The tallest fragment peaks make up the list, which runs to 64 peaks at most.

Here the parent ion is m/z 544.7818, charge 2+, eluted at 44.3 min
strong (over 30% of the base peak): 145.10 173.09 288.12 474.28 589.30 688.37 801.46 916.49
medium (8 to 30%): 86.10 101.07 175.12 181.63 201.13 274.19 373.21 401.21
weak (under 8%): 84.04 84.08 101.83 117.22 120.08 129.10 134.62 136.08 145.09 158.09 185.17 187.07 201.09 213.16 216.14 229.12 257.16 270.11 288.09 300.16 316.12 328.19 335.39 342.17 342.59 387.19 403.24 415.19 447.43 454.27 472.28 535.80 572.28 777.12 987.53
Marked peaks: {"175.12": "y1", "474.28": "y4", "589.30": "y5", "688.37": "y6", "801.46": "y7", "201.09": "b2", "288.12": "b3", "401.21": "b4", "158.09": "y1-NH3", "572.28": "y5-NH3", "270.11": "b3-H2O", "173.09": "a2", "373.21": "a4", "185.17": "int LV-CO", "201.13": "int SL", "213.16": "int LV", "300.16": "int EIG", "328.19": "int LVD", "84.04": "Imm-E-H2O", "86.10": "Imm-L/I"}
Peptide matches:
  EASLVDEIGR | 99%
Modified residues: none
Chemical formula: C45H77N13O18
Calculated monoisotopic mass: 1087.5510 Da
Measured neutral mass: 1087.549 Da
Order not fixed by the main ion series: E1-A2, E7-G9

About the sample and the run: Sample species: Arabidopsis thaliana. Conditions of this sample: genotype: DCS1 overexpression (YFP tag); treatment: immunoprecipitation bait DCS1 (YFP tag). The digesting enzyme was trypsin. Acquired on Orbitrap Fusion with HCD.